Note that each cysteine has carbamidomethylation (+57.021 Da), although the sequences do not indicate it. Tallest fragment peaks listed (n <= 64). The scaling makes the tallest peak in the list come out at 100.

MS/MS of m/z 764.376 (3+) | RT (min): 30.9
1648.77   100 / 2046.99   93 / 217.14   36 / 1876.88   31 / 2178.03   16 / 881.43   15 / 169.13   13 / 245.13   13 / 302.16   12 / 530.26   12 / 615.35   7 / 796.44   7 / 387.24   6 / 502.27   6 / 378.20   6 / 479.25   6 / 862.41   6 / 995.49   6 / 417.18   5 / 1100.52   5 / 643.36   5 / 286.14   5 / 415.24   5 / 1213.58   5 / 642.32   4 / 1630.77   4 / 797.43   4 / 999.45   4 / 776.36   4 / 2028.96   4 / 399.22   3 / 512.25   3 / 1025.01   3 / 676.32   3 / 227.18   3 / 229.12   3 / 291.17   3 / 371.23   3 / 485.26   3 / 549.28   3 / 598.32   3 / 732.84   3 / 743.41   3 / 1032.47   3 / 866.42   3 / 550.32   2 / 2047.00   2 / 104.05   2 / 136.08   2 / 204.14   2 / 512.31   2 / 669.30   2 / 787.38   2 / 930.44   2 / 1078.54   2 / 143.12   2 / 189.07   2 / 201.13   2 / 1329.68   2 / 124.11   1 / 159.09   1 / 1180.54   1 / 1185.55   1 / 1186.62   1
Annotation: y16 1648.77, y20 2046.99, a2 217.14, y18 1876.88, y21 2178.03, y17++ 881.43, b2 245.13, b3 302.16, b5 530.26, a4 387.24, a5 502.27, y4 378.20, y5 479.25, y8 862.41, y19++ 995.49, internal MGLD 417.18, y10 1100.52, b6 643.36, internal GLD 286.14, b4 415.24, y11 1213.58, y6 642.32, y16-H2O 1630.77, y9 999.45, y15++ 776.36, y20-H2O 2028.96, internal GLDL 399.22, b5-H2O 512.25, internal LD 229.12, y3 291.17, y14++ 732.84, imm(M) 104.05, imm(Y) 136.08, y18-NH3++ 930.44, b11 1078.54
Call: IMGLDLPSGGHLTHGYYTSSGK
How sure: 99%
Other possibilities: -
PTMs: none
Intensity explained: 84%
Backbone bonds with an ion: 16 of 21
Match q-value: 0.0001
Source protein: Serine hydroxymethyltransferase (CEY00_Acc00145, A0A2R6S042)
Location: 124-145
Protein's organism: Actinidia chinensis
Order not shown by the fragments: G9-H11, G15-Y16, S20-K22

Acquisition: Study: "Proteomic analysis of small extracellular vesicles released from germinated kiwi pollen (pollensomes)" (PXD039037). Source species: Actinidia chinensis. EVs pelleted by ultracentrifugation (100000 g) from germination medium, lysed in RIPA, S-trap trypsin digestion, RP-HPLC (C18 microflow) on TripleTOF 6600+, data-dependent acquisition (Top 30). Conditions of this sample: material: extracellular vesicles from pollen; treatment: germinated pollen; medium: germination medium (10% sucrose, boric acid, calcium nitrate). The proteins underwent trypsin digestion. Recorded on TripleTOF 6600.